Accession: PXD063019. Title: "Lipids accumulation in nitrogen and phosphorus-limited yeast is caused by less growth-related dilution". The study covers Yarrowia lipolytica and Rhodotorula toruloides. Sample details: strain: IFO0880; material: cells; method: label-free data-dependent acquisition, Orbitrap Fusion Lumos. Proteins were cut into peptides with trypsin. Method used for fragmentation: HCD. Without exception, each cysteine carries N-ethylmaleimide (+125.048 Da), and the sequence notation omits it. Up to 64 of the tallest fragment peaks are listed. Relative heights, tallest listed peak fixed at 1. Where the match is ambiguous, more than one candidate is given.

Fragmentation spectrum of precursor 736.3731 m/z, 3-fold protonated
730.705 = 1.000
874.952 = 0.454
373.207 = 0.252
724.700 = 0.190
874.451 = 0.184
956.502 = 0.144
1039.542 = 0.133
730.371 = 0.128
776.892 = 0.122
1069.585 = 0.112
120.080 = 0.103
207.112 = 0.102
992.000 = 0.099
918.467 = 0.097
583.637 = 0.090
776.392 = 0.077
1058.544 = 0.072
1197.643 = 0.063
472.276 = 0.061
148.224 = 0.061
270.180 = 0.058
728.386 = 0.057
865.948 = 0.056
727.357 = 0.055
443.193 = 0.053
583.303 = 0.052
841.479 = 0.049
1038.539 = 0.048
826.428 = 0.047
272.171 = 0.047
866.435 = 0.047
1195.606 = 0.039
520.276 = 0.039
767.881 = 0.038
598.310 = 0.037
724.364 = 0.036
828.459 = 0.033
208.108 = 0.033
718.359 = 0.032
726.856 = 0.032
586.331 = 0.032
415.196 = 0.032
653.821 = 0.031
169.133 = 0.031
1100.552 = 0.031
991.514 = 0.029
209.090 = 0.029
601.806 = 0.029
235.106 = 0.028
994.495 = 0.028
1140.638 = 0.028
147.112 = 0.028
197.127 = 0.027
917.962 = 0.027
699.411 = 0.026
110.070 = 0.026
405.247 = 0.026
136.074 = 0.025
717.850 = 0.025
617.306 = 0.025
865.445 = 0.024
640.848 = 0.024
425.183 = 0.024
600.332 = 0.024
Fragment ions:
Imm-H	110.07
Imm-F	120.08
internal PV-CO	169.13
internal PV	197.13
internal FS-CO	207.11
b2-H2O	208.11
b2-NH3	209.09
internal FS	235.11
y2	272.17
b4-NH3	443.19
y5	586.33
y10^2+	598.31
y11-NH3^2+	653.82
y6	699.41
y12-H2O^2+	717.85
y12^2+	726.86
y12^2+ M+1	727.36
prec-H2O^3+	730.37
prec-NH3^3+	730.71
y13-NH3^2+	767.88
y13^2+	776.39
y13^2+ M+1	776.89
y7	828.46
y15-H2O^2+	865.45
y15-NH3^2+	865.95
b8-H2O	866.44
y15^2+	874.45
y16^2+	917.96
b9-H2O	994.50
y9	1058.54
y10	1195.61
Likeliest peptide: QPFSPVVEQHTEELNSIPR, 99%
Modified residues: none
Formula: C97H151N27O32
Monoisotopic mass: 2206.1018 Da
Bond coverage: 10 of 18
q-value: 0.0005
Measured neutral mass: 2206.097 Da
Order not fixed by the main ion series: Q1-F3, P5-V6, E8-Q9, T11-E12, N15-I17, P18-R19